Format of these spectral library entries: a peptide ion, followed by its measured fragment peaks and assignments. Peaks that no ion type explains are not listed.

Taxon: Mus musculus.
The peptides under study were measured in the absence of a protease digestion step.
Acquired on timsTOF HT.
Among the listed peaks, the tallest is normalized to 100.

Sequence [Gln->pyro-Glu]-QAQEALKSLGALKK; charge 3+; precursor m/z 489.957
-----
	516.351 | 100% = y5
	579.369 | 38% = y11²⁺
	311.138 | 29% = b3
	514.849 | 28% = y10²⁺
	821.425 | 18% = b8-H2O
	570.362 | 17% = y11-H2O²⁺
	839.428 | 17% = b8
	484.283 | 13% = precursor-NH3³⁺
	716.472 | 12% = y7
	459.335 | 11% = y4
	511.219 | 11% = b5
	634.879 | 10% = y12-NH3²⁺
	440.177 | 10% = b4
	624.301 | 10% = b6
	957.648 | 8% = y9
	629.442 | 8% = y6
	844.561 | 6% = y8
	429.271 | 6% = y12³⁺
-----
Probability correct: 99%